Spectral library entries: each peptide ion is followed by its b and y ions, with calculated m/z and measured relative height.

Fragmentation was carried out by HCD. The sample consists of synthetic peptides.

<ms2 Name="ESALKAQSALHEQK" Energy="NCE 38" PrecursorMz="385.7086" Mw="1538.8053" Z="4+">
<moz>147.113 217.082 271.140 275.171 327.682 363.201 380.544 404.214 406.717 465.241 506.265 541.273 570.312 654.357 725.394 812.426 940.485 1011.522</moz>
<I>703 42 318 351 115 53 36 376 121 109 186 999 170 334 170 557 54 161</I>
<label>"y1" "b2" "y4++" "y2" "y5++" "y6++" "y10+++" "y3" "y7++" "b13+++" "y9++" "y4" "y10++" "y5" "y6" "y7" "y8" "y9"</label>
</ms2>

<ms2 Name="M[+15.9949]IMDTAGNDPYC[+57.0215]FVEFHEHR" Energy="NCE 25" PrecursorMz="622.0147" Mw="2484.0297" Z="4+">
<moz>175.119 261.127 312.178 507.563 545.905 550.767 578.279 608.242 630.783 712.314 760.841 818.354 903.886 965.370</moz>
<I>31 131 43 525 89 117 39 120 321 242 999 224 86 85</I>
<label>"y1" "b2" "y2" "y11+++" "y12+++" "y8++" "y4" "b5" "y9++" "y10++" "y11++" "y12++" "y14++" "b9"</label>
</ms2>

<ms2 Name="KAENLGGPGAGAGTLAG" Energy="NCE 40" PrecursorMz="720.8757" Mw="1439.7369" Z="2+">
<moz>147.076 200.139 260.160 329.182 384.206 412.717 443.225 448.235 476.746 489.267 556.309 613.330 670.352 767.405 771.400 824.426 895.463 952.485 1023.522 1080.543 1181.591</moz>
<I>497 410 202 291 145 514 203 406 373 87 512 304 967 96 61 962 581 999 312 286 209</I>
<label>"y2" "b2" "y3" "b3" "b8++" "b9++" "b4" "b10++" "b11++" "y6" "b5" "b6" "b7" "b8" "y10" "b9" "b10" "b11" "b12" "b13" "b14"</label>
</ms2>

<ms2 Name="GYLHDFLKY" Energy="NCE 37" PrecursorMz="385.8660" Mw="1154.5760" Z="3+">
<moz>182.081 221.092 310.176 411.711 423.260 468.253 570.329 586.262 685.356 822.414</moz>
<I>999 122 926 362 122 83 80 34 135 85</I>
<label>"y1" "b2" "y2" "y6++" "y3" "y7++" "y4" "b5" "y5" "y6"</label>
</ms2>

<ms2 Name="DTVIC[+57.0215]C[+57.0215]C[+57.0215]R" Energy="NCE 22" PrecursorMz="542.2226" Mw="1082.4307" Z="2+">
<moz>175.119 217.082 316.150 328.109 335.150 384.651 429.234 434.185 484.709 495.180 589.265 655.211 749.296 768.295 867.363 909.326</moz>
<I>25 174 357 31 33 176 158 336 23 166 30 999 8 926 219 3</I>
<label>"y1" "b2" "b3" "y4++" "y2" "y5++" "b4" "y6++" "y7++" "y3" "b5" "y4" "b6" "y5" "y6" "b7"</label>
</ms2>

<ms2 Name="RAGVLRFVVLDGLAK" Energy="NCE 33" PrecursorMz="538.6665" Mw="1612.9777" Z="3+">
<moz>147.113 218.150 327.214 331.234 358.221 384.235 388.255 400.748 450.282 497.319 499.817 503.282 556.359 613.872 616.366 642.383 693.927 698.925 715.435 729.446 734.443 814.503 961.572</moz>
<I>504 429 111 24 6 26 284 18 30 22 126 46 96 999 71 986 19 918 52 44 688 13 25</I>
<label>"y1" "y2" "b6++" "y3" "y7++" "b4" "y4" "b7++" "b8++" "b5" "b9++" "y5" "b10++" "b11++" "y6" "b12++" "y13++" "b13++" "y7" "y14++" "b14++" "y8" "y9"</label>
</ms2>

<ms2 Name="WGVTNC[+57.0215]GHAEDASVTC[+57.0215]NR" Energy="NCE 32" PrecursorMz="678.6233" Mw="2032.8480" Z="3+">
<moz>175.119 244.108 289.162 449.193 550.240 630.275 649.309 658.786 736.341 738.801 795.823 807.378 846.347 922.405 924.392 930.375 1051.447 1122.484</moz>
<I>609 867 167 249 607 321 198 152 461 365 440 733 999 621 722 129 510 927</I>
<label>"y1" "b2" "y2" "y3" "y4" "y11++" "y5" "y12++" "y6" "y13++" "y14++" "y7" "y15++" "y8" "y17++" "b17++" "y9" "y10"</label>
</ms2>

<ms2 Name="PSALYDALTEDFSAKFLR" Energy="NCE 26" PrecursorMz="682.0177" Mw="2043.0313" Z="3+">
<moz>175.119 185.092 256.129 282.187 288.203 317.705 361.221 369.213 434.756 435.271 492.269 532.277 556.790 563.366 607.314 634.404 647.304 663.856 699.375 718.341 721.436 756.888 831.425 838.420 868.504 878.925 894.962 930.481 932.472 935.467 973.997 983.531 1061.515 1112.573 1176.542 1213.621 1323.610 1326.705 1397.742 1512.769 1675.833</moz>
<I>61 347 437 11 27 18 34 346 170 90 68 123 59 65 208 73 110 158 296 101 160 551 65 999 86 8 370 612 19 3 575 99 8 88 63 144 4 33 14 14 6</I>
<label>"y1" "b2" "b3" "y4++" "y2" "y5++" "y6++" "b4" "y7++" "y3" "y8++" "b5" "y9++" "y4" "y10++" "y5" "b6" "y11++" "y12++" "b7" "y6" "y13++" "b8" "y14++" "y7" "b16++" "y15++" "y16++" "b9" "b17++" "y17++" "y8" "b10" "y9" "b11" "y10" "b12" "y11" "y12" "y13" "y14"</label>
</ms2>

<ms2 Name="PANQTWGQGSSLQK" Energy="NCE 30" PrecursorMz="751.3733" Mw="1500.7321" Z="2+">
<moz>147.113 169.097 275.171 283.140 411.199 512.246 619.341 804.421 990.500 1091.548 1219.607 1333.650</moz>
<I>365 353 201 570 491 247 432 975 961 999 224 403</I>
<label>"y1" "b2" "y2" "b3" "b4" "b5" "y6" "y8" "y9" "y10" "y11" "y12"</label>
</ms2>

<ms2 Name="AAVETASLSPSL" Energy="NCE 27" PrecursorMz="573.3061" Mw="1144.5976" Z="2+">
<moz>132.102 143.081 219.134 242.150 316.187 403.219 472.240 516.303 543.277 830.425</moz>
<I>287 53 105 107 983 277 86 999 55 102</I>
<label>"y1" "b2" "y2" "b3" "y3" "y4" "b5" "y5" "b6" "b9"</label>
</ms2>

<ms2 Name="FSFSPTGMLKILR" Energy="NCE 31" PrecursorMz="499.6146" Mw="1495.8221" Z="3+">
<moz>175.119 235.108 401.287 466.292 514.818 529.382 558.334 631.868 642.466 675.384 830.528 931.576 1028.629 1115.661</moz>
<I>146 317 112 109 999 113 579 136 103 123 197 214 267 76</I>
<label>"y1" "b2" "y3" "y8++" "y9++" "y4" "y10++" "y11++" "y5" "y12++" "y7" "y8" "y9" "y10"</label>
</ms2>

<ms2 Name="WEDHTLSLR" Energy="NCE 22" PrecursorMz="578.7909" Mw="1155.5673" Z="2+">
<moz>175.119 288.203 316.129 363.716 375.235 421.230 431.156 485.751 488.319 568.215 589.367 669.263 726.426 782.347 841.453 970.495 982.463</moz>
<I>167 58 455 241 230 999 163 429 237 240 489 126 390 147 930 332 87</I>
<label>"y1" "y2" "b2" "y6++" "y3" "y7++" "b3" "y8++" "y4" "b4" "y5" "b5" "y6" "b6" "y7" "y8" "b8"</label>
</ms2>

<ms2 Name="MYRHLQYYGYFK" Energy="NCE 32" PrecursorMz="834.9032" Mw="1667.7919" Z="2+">
<moz>147.113 294.181 415.211 451.212 457.245 496.742 514.266 578.274 588.271 606.785 677.329 688.316 701.355 829.414 840.393 968.451 992.477 1155.540 1212.562 1375.625 1522.694</moz>
<I>718 978 355 344 175 378 521 290 195 999 322 285 290 672 277 120 360 217 684 582 202</I>
<label>"y1" "y2" "b6++" "b3" "y3" "b7++" "y4" "b8++" "b4" "b9++" "y5" "b10++" "b5" "b6" "y6" "y7" "b7" "b8" "b9" "b10" "b11"</label>
</ms2>

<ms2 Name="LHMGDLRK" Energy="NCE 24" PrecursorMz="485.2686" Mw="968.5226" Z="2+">
<moz>147.113 251.150 303.214 360.197 382.191 412.216 416.298 428.727 439.212 531.325 554.239 588.346 667.323 719.387 823.424 856.446</moz>
<I>13 837 8 6 215 44 346 828 9 16 193 281 3 999 14 15</I>
<label>"y1" "b2" "y2" "y6++" "b3" "b7++" "y3" "y7++" "b4" "y4" "b5" "y5" "b6" "y6" "b7" "y7"</label>
</ms2>